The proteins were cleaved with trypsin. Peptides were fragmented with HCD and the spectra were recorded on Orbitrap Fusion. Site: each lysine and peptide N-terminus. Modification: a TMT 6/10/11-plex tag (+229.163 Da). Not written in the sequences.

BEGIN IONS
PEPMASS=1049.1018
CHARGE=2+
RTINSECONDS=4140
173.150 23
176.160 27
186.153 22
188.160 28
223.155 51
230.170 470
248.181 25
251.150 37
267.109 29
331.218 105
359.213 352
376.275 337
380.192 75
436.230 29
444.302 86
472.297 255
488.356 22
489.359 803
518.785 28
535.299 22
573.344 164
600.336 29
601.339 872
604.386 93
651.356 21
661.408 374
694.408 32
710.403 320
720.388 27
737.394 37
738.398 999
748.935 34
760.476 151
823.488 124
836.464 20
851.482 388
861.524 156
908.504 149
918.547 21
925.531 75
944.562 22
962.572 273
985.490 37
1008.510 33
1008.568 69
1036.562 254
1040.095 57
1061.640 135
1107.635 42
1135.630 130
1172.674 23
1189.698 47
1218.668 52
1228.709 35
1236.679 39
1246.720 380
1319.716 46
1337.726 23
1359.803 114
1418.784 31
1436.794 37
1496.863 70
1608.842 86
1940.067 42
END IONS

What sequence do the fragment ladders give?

Neutral mass 2096.189 Da (precursor m/z 1049.1018, 2+).

Take water plus a proton (19.018) as the start and read the y series from the C-terminus:
y1 376.275: +357.257 = K(+229.16)
y2 489.359: +113.084 = L/I
y3 604.386: +115.027 = D
y4 661.408: +57.022 = G
y5 760.476: +99.068 = V
y6 861.524: +101.048 = T
y7 962.572: +101.048 = T
y8 1061.640: +99.068 = V
y9 1189.698: +128.058 = Q
y10 1246.720: +57.022 = G
y11 1359.803: +113.083 = L/I
y12 1496.863: +137.060 = H
Step from the last y ion to MH+: 600.33 = an unresolved gap

b-ion series, N-terminus onward, starting at 1.007 (a proton):
b1 359.213: +358.206 = E with the terminal +229.16
b2 472.297: +113.084 = L/I
b3 601.339: +129.042 = E
b4 738.398: +137.059 = H
b5 851.482: +113.084 = L/I
b6 908.504: +57.022 = G
b7 1036.562: +128.058 = Q
b8 1135.630: +99.068 = V
b9 1236.679: +101.049 = T
b10 1337.726: +101.047 = T
b11 1436.794: +99.068 = V
b13 1608.842: +172.048 = possibly D + G (order not shown)
Gap from the last b ion to MH+ - H2O: 470.34 = possibly K(+229.16) + L/I (order not shown)

The peptide that matches is ELEHIGQVTTVGDLK, with a calculated mass of 2096.188 Da. Note that the steps do not separate L from I.

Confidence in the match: 0.99
Ions assigned: {"internal-HI-28": 223.155, "tag ion": 230.170, "internal-HI": 251.150, "internal-EH": 267.109, "a1": 331.218, "b1": 359.213, "y1": 376.275, "internal-LEH": 380.192, "internal-HIGQ": 436.230, "a2": 444.302, "b2": 472.297, "y2": 489.359, "b7^2+": 518.785, "a3": 573.344, "b3": 601.339, "y3": 604.386, "y4": 661.408, "a4": 710.403, "b4-18": 720.388, "b4": 738.398, "y12^2+": 748.935, "y5": 760.476, "a5": 823.488, "b5": 851.482, "y6": 861.524, "b6": 908.504, "y7-18": 944.562, "y7": 962.572, "a7": 1008.568, "b7": 1036.562, "parent-18^2+": 1040.095, "y8": 1061.640, "a8": 1107.635, "b8": 1135.630, "y9-17": 1172.674, "y9": 1189.698, "b9-18": 1218.668, "y10-18": 1228.709, "b9": 1236.679, "y10": 1246.720, "b10-18": 1319.716, "b10": 1337.726, "y11": 1359.803, "b11-18": 1418.784, "b11": 1436.794, "y12": 1496.863, "b13": 1608.842}